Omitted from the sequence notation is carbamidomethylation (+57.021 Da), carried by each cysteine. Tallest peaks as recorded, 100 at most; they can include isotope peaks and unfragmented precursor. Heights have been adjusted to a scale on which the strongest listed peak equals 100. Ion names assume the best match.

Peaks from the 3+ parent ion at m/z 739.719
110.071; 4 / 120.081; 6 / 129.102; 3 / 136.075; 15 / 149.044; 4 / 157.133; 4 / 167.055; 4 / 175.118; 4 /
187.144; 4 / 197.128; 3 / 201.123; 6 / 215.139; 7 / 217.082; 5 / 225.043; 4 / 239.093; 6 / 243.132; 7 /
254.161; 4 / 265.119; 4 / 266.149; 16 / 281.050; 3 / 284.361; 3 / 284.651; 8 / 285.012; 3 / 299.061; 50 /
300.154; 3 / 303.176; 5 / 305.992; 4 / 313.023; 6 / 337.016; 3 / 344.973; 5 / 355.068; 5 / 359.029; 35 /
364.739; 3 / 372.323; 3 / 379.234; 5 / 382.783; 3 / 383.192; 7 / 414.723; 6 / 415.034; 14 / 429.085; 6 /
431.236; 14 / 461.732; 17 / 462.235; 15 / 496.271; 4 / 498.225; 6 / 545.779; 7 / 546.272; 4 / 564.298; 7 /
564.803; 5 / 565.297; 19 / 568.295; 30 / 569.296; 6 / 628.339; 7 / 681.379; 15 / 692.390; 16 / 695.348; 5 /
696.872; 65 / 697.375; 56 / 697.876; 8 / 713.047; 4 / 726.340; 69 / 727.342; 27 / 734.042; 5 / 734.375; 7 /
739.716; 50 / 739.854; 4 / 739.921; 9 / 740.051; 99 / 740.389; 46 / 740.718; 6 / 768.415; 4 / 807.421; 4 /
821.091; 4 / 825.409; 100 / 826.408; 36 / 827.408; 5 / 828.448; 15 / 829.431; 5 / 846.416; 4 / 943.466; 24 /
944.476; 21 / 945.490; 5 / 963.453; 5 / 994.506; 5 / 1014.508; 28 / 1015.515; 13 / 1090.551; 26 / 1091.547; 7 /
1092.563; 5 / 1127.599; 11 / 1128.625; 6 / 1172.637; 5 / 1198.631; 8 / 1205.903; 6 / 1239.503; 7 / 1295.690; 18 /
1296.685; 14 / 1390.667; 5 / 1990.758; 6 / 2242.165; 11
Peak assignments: b7 (825.41); p^3 M+1 (740.05); b6 (726.34); y12^2 (696.87); y12^2 M+1 (697.38); p^3 (739.72); p^3 M+2 (740.39); b7 M+1 (826.41); y4 (568.30); y8 (1014.51); b6 M+1 (727.34); b10 (1090.55); y7 (943.47); y7 M+1 (944.48); internal-PPALAD (565.30); y11 (1295.69); b8^2 (461.73); internal-PPA (266.15); b8^2 M+1 (462.24); y6 (828.45); y5 (681.38); y11 M+1 (1296.69); y3 (431.24); y8 M+1 (1015.52); y9 (1127.60); y12^2 M+2 (697.88); y10 (1198.63); y4^2 (284.65); b10 M+1 (1091.55); b10^2 (545.78); p-17^3 M+1 (734.38); y9^2 (564.30); y4 M+1 (569.30); imm. F (120.08); b4 (498.23); p^3 M+3 (740.72); y6^2 (414.72); y2 (303.18); internal-PPAL (379.23); y9^2 M+1 (564.80); b7 M+2 (827.41); p-17^3 (734.04); b13^2 (695.35); y1 (175.12); b2 (254.16); imm. H (110.07); internal-LAD (300.15); internal-VP (197.13)
Candidate sequences: {"RPEDLDVPPALADFIHQQR": "99%"}
Chemical formula: C98H153N29O30
Monoisotopic mass: 2216.1338 Da
Share of listed intensity explained: 73%
Precursor neutral mass: 2216.135 Da
Residues the ladder does not order: R1-P2, E3-D4, L5-D6

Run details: Species of origin: Homo sapiens. MS/MS fragmentation: HCD.